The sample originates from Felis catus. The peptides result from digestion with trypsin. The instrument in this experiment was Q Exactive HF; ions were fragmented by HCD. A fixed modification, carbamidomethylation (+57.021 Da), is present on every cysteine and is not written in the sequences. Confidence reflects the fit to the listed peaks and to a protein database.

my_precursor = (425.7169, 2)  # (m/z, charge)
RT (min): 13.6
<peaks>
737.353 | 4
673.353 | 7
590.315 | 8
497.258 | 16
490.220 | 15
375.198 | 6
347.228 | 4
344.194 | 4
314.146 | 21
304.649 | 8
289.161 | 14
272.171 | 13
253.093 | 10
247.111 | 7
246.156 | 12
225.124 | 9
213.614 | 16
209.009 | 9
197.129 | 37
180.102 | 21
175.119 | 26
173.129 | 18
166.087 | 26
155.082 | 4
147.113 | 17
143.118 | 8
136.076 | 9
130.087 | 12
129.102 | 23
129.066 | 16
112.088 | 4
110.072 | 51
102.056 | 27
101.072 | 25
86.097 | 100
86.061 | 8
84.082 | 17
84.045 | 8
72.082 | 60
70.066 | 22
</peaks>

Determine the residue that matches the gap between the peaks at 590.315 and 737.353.
Here the gap is 147.038, a match for methionine (M) with oxidation with its residue mass of 147.035.

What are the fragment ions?
- y1, 147.11
- y3, 347.23
- y5, 590.32
- y6, 737.35
- y1-H2O, 129.10
- y1-NH3, 130.09
- y6-CH4SO, 673.35
- b2-CH4SO, 197.13
- imm Q-NH3, 84.05
- imm K-NH3, 84.08
- imm L/I, 86.10
- imm Q, 101.07

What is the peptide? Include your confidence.
LM(+15.99)DQSLK
Confidence in the match: 98%
Next best: nothing close

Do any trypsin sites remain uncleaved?
None present.